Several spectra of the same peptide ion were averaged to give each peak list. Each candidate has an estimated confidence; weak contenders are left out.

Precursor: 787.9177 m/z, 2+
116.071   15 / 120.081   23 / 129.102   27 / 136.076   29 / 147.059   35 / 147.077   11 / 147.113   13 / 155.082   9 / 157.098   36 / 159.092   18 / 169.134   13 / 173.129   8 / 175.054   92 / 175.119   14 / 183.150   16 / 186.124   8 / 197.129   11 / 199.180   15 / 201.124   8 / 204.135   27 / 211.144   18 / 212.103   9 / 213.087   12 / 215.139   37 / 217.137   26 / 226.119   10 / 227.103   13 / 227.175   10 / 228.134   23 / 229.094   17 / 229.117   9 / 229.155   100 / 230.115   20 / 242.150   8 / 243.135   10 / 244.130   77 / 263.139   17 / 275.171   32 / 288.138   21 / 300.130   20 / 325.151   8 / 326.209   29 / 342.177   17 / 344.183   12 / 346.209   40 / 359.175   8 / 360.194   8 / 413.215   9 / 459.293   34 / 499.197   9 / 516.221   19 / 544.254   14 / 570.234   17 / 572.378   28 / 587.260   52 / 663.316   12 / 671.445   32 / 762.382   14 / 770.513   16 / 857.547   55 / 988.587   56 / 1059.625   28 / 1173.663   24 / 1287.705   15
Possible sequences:
1. [Acetyl]-MLN[Deamidated]NAMSVVILAAGK (95%)
2. [Acetyl]-MLNN[Deamidated]AMSVVILAAGK (5%)
Localization is not certain.
Calculated mass: 1573.8208 Da; Explained intensity: 29%; Cleavages seen: 12 of 14; Protein match: Bifunctional protein GlmU (glmU, P0ACC7); Residues whose order the peaks leave open: M1-N3
Peaks accounted for for the first candidate: 129.102 = y1-H2O; 147.113 = y1; 186.124 = y2-H2O; 204.135 = y2; 275.171 = y3; 346.209 = y4; 459.293 = y5; 572.378 = y6; 671.445 = y7; 770.513 = y8; 857.547 = y9; 988.587 = y10; 1059.625 = y11; 1173.663 = y12

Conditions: Origin (species): Escherichia coli. The fragmentation method was HCD.